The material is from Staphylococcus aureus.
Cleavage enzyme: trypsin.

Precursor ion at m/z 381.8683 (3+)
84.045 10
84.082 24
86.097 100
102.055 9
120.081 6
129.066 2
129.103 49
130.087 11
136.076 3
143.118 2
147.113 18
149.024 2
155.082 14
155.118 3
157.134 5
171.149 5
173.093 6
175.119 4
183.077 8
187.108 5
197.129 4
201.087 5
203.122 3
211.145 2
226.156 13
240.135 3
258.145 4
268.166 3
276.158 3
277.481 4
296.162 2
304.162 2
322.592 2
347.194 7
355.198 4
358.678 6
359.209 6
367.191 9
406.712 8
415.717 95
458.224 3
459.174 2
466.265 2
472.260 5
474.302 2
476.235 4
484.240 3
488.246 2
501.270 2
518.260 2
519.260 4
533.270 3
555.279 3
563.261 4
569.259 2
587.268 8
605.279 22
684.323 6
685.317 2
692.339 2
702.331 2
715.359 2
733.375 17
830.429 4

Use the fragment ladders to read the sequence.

For precursor m/z 381.8683 and charge 3+: neutral mass 1142.583 Da.

The y-ion series, read from the C-terminus, with a start of 19.018 (water plus a proton):
y1 147.113: +128.095 = K
y2 276.158: +129.045 = E
y3 347.194: +71.036 = A
y4 476.235: +129.041 = E
y5 605.279: +129.044 = E
y6 733.375: +128.096 = K
y7 830.429: +97.054 = P
End of the y ladder to MH+: 313.16 = an unassigned stretch

Reading, N- to C-terminus: <gap 313.16>PKEEAEK (unresolved stretches are given as masses).

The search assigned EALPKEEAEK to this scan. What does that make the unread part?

EAL weighs 313.164, for the gap of 313.16.
Calculated mass 1142.582 Da; observed 1142.583 Da.

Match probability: 99%
Peak annotations: 147.11 is y1, 276.16 is y2, 347.19 is y3, 476.24 is y4, 605.28 is y5, 733.38 is y6, 367.19 is y6^2, 830.43 is y7, 415.72 is y7^2, 277.48 is y7^3, 472.26 is y8^2, 201.09 is b2, 129.10 is y1-H2O, 130.09 is y1-NH3, 258.15 is y2-H2O, 458.22 is y4-H2O, 587.27 is y5-H2O, 715.36 is y6-H2O, 358.68 is y6-NH3^2, 406.71 is y7-H2O^2, 183.08 is b2-H2O, 296.16 is b3-H2O, 102.06 is a1, 173.09 is a2, 211.15 is internal-LP, 226.16 is internal-PK, 355.20 is internal-PKE, 459.17 is internal-EEAE, 484.24 is internal-PKEE, 555.28 is internal-PKEEA, 684.32 is internal-PKEEAE, 84.05 is immonium E-H2O, 84.08 is immonium K-NH3, 86.10 is immonium L/I